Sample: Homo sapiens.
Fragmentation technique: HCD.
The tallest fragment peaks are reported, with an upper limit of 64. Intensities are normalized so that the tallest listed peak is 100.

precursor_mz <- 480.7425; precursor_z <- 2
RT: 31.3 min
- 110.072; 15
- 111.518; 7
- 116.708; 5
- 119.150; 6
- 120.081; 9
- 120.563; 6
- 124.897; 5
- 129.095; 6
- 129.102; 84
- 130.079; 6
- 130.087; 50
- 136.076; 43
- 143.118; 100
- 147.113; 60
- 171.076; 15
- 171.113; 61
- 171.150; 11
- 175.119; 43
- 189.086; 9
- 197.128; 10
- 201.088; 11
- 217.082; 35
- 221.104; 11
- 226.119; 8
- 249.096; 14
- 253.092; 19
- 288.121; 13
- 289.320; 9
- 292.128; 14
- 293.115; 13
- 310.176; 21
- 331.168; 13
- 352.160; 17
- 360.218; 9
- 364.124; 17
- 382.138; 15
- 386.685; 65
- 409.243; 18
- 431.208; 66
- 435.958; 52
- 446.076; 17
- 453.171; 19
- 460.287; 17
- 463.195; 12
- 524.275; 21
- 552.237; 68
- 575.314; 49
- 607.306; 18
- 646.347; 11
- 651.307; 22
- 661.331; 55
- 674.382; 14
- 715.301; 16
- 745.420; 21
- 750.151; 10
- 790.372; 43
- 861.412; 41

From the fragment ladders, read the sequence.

The precursor at m/z 480.7425 with charge 2+ has a neutral mass of 959.470 Da.

The y series is read from the C-terminus and starts from water plus a proton (19.018):
y1 147.113: +128.095 = K
y2 310.176: +163.063 = Y
y3 409.243: +99.067 = V
y4 524.275: +115.032 = D
y5 661.331: +137.056 = H
y6 790.372: +129.041 = perhaps E
y7 861.412: +71.040 = A
Intact peptide (MH+) less the final y ion: 99.07 = V

With a proton (1.007) as the starting point, the b ladder from the N-terminus reads:
b2 171.113: +170.106 = a mass that would fit A + V, or G + L/I
b 552.237: +381.124 = a gap, not read here
b 651.307: +99.070 = V
Mass difference, last b ion to MH+ minus H2O: 291.16 = a mass that would fit K + Y

Putting the steps together: VA<129.041>HDVYK. This is not a full sequence.

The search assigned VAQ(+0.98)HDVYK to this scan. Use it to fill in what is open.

129.041: Q(+0.98), 129.043 by calculation
Whole peptide: calculated 959.471 Da, measured 959.470.

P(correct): 99%
Fragment annotation: 110.072 is immonium H | 129.102 is y1-H2O | 130.087 is y1-NH3 | 136.076 is immonium Y | 143.118 is a2 | 147.113 is y1 | 171.113 is b2 | 201.088 is AQ(+0.98) internal | 253.092 is HD internal | 310.176 is y2 | 331.168 is y5(2+) | 352.160 is HDV internal | 382.138 is Q(+0.98)HD internal | 386.685 is y6-H2O(2+) | 409.243 is y3 | 431.208 is y7(2+) | 453.171 is AQ(+0.98)HD internal | 524.275 is y4 | 552.237 is b5 | 651.307 is b6 | 661.331 is y5 | 790.372 is y6 | 861.412 is y7